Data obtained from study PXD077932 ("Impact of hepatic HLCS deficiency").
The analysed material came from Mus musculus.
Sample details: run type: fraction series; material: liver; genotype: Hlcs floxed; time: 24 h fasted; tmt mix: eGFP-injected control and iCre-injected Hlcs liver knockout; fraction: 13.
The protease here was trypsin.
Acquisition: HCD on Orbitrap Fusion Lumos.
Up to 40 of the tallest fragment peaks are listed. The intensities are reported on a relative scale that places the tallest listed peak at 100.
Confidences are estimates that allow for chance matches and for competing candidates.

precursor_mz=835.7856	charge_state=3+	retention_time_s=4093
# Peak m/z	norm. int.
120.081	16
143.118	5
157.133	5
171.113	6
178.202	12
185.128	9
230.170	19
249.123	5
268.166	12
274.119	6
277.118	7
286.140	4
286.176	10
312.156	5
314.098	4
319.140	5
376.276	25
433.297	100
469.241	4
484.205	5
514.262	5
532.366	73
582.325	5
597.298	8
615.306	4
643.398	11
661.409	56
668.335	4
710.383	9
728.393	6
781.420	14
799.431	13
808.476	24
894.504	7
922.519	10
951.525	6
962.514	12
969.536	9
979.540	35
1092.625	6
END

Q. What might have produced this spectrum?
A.
  LATLGGSQALGLDSEIGNFEVGK(tmt), confident, 99%

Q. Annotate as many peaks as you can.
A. 376.276 y1 +K(tmt), 433.297 y2 +G, 532.366 y3 +V, 661.409 y4 +E, 808.476 y5 +F, 922.519 y6 +N, 979.540 y7 +G, 1092.625 y8 +I, 185.128 b2 +LA, 286.176 b3 +T, 728.393 b8, 799.431 b9 +A, 969.536 b11 +LG, 643.398 y4-H2O, 962.514 y7-NH3, 268.166 b3-H2O, 582.325 b7-H2O, 710.383 b8-H2O, 781.420 b9-H2O, 894.504 b10-H2O, 951.525 b11-H2O, 157.133 a2, 143.118 int(LG-CO), 171.113 int(LG), 249.123 int(FE-CO), 277.118 int(FE), 286.140 int(GLD), 319.140 int(GNF), 120.081 imm F, 230.170 whole tag

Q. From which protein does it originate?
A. Guanine deaminase (Gda, Q9R111), residues 371 to 393.

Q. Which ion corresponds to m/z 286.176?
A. The peak at m/z 286.176 is b3: the first 3 residues (LAT), charge 1+.

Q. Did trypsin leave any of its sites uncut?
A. Count: 0.

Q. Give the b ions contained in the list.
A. b2, b3, b8, b9 and b11.